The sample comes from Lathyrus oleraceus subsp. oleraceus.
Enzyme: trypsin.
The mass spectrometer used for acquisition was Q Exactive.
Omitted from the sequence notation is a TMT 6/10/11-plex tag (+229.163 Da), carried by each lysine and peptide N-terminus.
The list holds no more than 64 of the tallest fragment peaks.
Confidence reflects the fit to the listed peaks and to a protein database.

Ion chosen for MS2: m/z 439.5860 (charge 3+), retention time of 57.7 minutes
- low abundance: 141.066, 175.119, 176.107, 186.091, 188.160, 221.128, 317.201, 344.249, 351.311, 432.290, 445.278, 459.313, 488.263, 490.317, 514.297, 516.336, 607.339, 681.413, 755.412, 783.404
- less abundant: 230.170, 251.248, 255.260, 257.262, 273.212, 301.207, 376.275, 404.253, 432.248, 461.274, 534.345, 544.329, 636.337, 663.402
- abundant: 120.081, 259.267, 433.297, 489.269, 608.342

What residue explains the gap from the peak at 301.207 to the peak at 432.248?
Gap 131.041: methionine (M), residue mass 131.040.

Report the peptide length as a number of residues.
8 residues in total.

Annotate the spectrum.
120.081,F immonium
230.170,cleaved tag
273.212,a1
301.207,b1
376.275,y1
404.253,a2
432.248,b2
433.297,y2
461.274,a3
489.269,b3
516.336,y3-H2O
534.345,y3
608.342,a4
636.337,b4
663.402,y4-H2O
681.413,y4
755.412,a5
783.404,b5

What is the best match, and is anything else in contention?
1. AMGFFTGK (confidence 99%)